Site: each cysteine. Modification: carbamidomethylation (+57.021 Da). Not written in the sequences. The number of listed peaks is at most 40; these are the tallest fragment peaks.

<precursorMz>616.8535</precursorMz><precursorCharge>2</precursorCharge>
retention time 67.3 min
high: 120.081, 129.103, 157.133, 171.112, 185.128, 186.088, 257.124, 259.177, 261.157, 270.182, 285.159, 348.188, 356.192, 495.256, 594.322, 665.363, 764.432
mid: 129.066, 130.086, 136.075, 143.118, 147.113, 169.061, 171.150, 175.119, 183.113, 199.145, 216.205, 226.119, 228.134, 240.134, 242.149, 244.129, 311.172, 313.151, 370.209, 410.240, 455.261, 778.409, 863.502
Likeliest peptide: IAGQVVAVFSNK
Assignment confidence: 0.99
Could also be: none found
Modifications: none
Precursor mass error: -0.0 ppm
Matched intensity: 80%
Cleavages seen: 10 of 11
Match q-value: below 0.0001
Protein: Phosphoribosylglycinamide formyltransferase (purN, B4EY90)
Protein's organism: Proteus mirabilis
Precursor neutral mass: 1231.692 Da
Order taken from the database: I1-A2
Fragment assignments: 147.113 -> y1 | 261.157 -> y2 | 348.188 -> y3 | 495.256 -> y4 | 594.322 -> y5 | 665.363 -> y6 | 764.432 -> y7 | 863.502 -> y8 | 185.128 -> b2 | 242.149 -> b3 | 370.209 -> b4 | 129.103 -> y1-H2O | 130.086 -> y1-NH3 | 244.129 -> y2-NH3 | 157.133 -> a2 | 129.066 -> AG internal | 143.118 -> VA-CO internal | 171.112 -> VA internal | 171.150 -> VV-CO internal | 186.088 -> GQ internal | 199.145 -> VV internal | 228.134 -> QV internal | 257.124 -> AGQ internal | 270.182 -> VVA internal | 356.192 -> AGQV internal | 120.081 -> immonium F

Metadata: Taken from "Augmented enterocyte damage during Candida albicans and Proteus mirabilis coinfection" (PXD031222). The study covers Candida albicans and Proteus mirabilis HI4320. Sample details: strain: HI4320; medium: KBM cell culture medium; treatment: none (unconditioned medium); time: 5 h. Digestion was done with trypsin. The instrument was Q Exactive HF.